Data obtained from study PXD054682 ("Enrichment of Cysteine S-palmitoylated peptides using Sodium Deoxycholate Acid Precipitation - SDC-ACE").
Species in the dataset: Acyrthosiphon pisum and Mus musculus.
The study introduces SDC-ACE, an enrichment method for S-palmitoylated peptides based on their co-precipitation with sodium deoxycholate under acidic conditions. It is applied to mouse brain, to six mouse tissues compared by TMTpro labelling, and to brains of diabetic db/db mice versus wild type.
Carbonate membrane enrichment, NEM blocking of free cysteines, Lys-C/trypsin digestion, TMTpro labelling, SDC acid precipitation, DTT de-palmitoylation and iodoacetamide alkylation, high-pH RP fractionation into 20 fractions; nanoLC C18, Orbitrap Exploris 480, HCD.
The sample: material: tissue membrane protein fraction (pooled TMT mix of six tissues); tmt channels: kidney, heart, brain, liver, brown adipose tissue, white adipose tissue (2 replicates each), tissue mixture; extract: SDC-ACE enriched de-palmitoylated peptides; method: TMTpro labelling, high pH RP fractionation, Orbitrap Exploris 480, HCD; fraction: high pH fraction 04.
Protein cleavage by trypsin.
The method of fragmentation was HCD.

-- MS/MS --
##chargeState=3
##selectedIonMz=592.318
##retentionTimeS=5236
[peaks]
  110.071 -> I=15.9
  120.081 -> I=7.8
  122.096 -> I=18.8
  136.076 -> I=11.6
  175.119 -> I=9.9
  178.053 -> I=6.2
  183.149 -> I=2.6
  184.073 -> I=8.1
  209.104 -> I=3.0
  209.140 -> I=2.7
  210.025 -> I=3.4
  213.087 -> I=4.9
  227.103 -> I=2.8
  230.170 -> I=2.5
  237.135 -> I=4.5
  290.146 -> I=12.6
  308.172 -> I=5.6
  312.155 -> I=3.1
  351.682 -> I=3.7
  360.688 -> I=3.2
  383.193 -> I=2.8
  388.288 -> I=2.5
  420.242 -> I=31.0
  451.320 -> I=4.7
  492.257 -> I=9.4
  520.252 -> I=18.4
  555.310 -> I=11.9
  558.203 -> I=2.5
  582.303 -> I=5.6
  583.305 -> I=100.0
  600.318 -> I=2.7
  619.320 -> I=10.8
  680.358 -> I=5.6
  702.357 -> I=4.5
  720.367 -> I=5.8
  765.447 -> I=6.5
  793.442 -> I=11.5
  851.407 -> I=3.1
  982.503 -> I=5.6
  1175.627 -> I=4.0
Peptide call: (tmtpro)-DYPLPDVAHVTML
Reliability: moderate, 70%
Observed mass: 1773.932 Da
Fragment ions: {"imm. H": 110.071, "imm. Y": 136.076, "internal-AH": 209.104, "internal-HV-28": 209.140, "internal-PD": 213.087, "internal-HV": 237.135, "internal-VAH": 308.172, "internal-PDV": 312.155, "internal-PDVA": 383.193, "b1": 420.242, "internal-PDVAH": 520.252, "a2": 555.310, "y5-18": 582.303, "b2": 583.305, "y5": 600.318, "internal-PDVAHV": 619.320, "b3": 680.358, "a4": 765.447, "b4": 793.442, "y9": 982.503, "b8": 1175.627}